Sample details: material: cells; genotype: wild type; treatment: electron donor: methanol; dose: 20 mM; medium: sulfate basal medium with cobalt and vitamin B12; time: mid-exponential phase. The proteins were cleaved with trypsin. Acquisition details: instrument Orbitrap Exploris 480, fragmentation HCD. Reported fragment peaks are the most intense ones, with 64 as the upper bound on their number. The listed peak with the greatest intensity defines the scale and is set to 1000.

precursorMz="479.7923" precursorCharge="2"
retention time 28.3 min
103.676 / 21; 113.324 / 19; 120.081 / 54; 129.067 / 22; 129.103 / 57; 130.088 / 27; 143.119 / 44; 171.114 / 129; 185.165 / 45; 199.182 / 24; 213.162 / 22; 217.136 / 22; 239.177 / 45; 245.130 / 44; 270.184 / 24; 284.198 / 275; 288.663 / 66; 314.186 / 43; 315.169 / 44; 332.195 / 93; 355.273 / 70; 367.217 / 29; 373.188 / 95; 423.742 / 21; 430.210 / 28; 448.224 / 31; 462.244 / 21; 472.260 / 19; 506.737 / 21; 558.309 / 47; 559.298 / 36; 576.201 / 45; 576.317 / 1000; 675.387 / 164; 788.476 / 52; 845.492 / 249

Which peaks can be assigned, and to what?
332.195 (y3 +QGK); 576.317 (y5 +PF); 288.663 (y5 2+); 675.387 (y6 +V); 788.476 (y7 +L); 845.492 (y8 +G); 171.114 (b2 +IG); 284.198 (b3 +L); 129.103 (y1-H2O); 130.088 (y1-NH3); 314.186 (y3-H2O); 315.169 (y3-NH3); 143.119 (a2); 185.165 (LV-CO internal); 213.162 (LV internal); 217.136 (PF-CO internal); 245.130 (PF internal); 270.184 (GLV internal); 373.188 (PFQ internal); 430.210 (PFQG internal); 472.260 (VPFQ internal); 120.081 (F immonium)

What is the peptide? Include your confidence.
IGLVPFQGK
Assignment confidence: near certain, 99%

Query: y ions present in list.
y3, y5, y6, y7 and y8.

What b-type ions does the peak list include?
b2 and b3.